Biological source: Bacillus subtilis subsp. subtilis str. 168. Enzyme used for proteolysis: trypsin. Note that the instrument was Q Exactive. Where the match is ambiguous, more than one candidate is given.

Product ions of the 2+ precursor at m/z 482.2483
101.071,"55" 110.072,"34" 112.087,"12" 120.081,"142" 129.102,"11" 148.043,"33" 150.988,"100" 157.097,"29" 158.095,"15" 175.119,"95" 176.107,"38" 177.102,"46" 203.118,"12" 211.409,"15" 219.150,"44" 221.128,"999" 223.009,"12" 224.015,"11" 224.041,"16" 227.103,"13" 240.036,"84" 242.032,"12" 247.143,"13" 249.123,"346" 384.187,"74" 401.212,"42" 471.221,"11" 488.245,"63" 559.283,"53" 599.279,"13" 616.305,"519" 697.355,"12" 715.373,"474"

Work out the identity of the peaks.
175.119 -> y1+ +R | 401.212 -> y3+ +PE | 488.245 -> y4+ +S | 559.283 -> y5+ +A | 616.305 -> y6+ +G | 715.373 -> y7+ +V | 249.123 -> b2+ +TF | 384.187 -> y3-NH3+ | 471.221 -> y4-NH3+ | 599.279 -> y6-NH3+ | 221.128 -> a2+ | 129.102 -> int(VG-CO) | 157.097 -> int(VG) | 219.150 -> int(FV-CO) | 227.103 -> int(PE) | 247.143 -> int(FV) | 112.087 -> imm. R-NH3 | 120.081 -> imm. F

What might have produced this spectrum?
TFVGASPER
Posterior probability: 99%